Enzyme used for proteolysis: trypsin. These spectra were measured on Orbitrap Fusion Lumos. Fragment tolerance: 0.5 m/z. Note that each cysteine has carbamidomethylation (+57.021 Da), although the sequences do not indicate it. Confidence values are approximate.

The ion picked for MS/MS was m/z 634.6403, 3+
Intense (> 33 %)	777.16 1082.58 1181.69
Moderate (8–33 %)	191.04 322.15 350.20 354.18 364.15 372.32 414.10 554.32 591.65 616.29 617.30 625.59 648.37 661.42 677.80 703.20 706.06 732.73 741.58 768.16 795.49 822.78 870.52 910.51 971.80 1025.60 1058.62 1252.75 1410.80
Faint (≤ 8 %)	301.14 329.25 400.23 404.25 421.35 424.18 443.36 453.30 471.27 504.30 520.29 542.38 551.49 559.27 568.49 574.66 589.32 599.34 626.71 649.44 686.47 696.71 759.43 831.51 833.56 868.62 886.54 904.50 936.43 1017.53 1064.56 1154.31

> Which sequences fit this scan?
YWAAGTAVGDDFPFKEK 0.99

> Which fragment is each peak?
322.15: a2 | 350.20: b2 | 404.25: y3 | 421.35: b3 | 504.30: y8-H2O++ | 551.49: y4 | 554.32: b11++ | 591.65: y10++ | 648.37: y5 | 649.44: y5 iso1 | 677.80: y12++ | 706.06: y13++ | 741.58: y14++ | 768.16: y15-H2O++ | 777.16: y15++ | 795.49: y6 | 910.51: y7 | 1025.60: y8 | 1064.56: y9-H2O | 1082.58: y9 | 1181.69: y10 | 1252.75: y11 | 1410.80: y13

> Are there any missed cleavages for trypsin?
1 found, after K15.

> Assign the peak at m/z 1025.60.
m/z 1025.60 = y8; the last 8 residues (DDFPFKEK), charge 1+.

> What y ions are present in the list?
y3, y4, y5, y6, y7, y8, y9, y10, y11, y12, y13, y14 and y15.